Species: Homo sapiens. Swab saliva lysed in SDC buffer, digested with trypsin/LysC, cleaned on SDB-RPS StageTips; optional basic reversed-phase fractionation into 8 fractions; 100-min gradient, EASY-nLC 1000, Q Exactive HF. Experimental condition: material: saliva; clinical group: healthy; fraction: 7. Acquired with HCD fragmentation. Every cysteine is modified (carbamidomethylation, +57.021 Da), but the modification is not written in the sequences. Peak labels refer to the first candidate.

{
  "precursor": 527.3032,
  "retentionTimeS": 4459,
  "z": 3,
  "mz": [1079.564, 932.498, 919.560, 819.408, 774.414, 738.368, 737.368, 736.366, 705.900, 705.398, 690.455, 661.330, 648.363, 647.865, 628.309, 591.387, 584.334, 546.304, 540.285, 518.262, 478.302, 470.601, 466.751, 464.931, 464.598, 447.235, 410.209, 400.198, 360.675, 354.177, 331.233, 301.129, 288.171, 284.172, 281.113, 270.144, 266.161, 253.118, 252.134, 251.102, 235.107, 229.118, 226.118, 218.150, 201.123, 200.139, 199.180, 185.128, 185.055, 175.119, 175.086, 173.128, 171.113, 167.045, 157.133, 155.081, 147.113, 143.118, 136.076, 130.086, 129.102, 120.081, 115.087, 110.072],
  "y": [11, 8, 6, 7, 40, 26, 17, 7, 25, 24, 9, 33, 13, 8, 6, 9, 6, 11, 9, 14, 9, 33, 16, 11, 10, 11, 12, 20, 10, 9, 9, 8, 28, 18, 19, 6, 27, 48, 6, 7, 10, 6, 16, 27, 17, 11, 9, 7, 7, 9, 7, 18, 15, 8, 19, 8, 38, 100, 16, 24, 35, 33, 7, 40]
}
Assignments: 147.113 = y1 +K, 218.150 = y2 +A, 331.233 = y3 +I, 478.302 = y4 +F, 591.387 = y5 +L, 690.455 = y6 +V, 919.560 = y8 +TQ, 705.398 = y12^2+, 470.601 = y12^3+, 171.113 = b2 +GI, 129.102 = y1-18, 130.086 = y1-17, 200.139 = y2-18, 201.123 = y2-17, 584.334 = y10-17^2+, 647.865 = y11-18^2+, 648.363 = y11-17^2+, 143.118 = a2, 354.177 = int. PQQ, 110.072 = imm(H), 120.081 = imm(F), 705.900 = y12^2+ 13C
Possible identities:
  GIPQQHTQVLFIAK (0.99)
Molecular formula: C73H118N20O19; Calculated monoisotopic mass: 1578.8882 Da; Protein match: Cell adhesion molecule CEACAM5 (CEACAM5, P06731); Protein positions: 631-644; Species: Homo sapiens; Residues the ladder does not order: G1-I2, P3-H6, T7-Q8